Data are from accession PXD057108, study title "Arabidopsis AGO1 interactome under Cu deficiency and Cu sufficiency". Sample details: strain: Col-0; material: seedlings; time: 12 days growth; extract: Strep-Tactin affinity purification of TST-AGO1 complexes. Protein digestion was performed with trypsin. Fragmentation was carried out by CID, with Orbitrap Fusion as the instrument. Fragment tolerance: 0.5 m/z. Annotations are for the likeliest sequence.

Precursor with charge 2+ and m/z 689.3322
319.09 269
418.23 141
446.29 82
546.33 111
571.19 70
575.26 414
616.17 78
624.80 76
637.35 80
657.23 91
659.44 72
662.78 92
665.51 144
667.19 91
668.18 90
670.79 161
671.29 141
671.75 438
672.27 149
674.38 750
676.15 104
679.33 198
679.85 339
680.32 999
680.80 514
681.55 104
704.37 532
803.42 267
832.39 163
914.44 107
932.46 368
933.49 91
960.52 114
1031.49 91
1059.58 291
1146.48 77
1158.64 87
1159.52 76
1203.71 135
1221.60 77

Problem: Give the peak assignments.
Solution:
m/z 319.09: y3
m/z 418.23: y4
m/z 546.33: y5
m/z 674.38: y6
m/z 803.42: y7
m/z 932.46: y8
m/z 446.29: b4
m/z 575.26: b5
m/z 704.37: b6
m/z 832.39: b7
m/z 960.52: b8
m/z 1059.58: b9
m/z 1146.48: b10
m/z 1203.71: b11
m/z 914.44: y8-H2O
m/z 1158.64: y10-NH3
m/z 1031.49: a9
m/z 680.32: precursor-H2O 2+
m/z 933.49: y8 isotope
m/z 1159.52: y10-NH3 isotope

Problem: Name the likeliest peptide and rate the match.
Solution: AMSREEQQVSGR
Conf.: high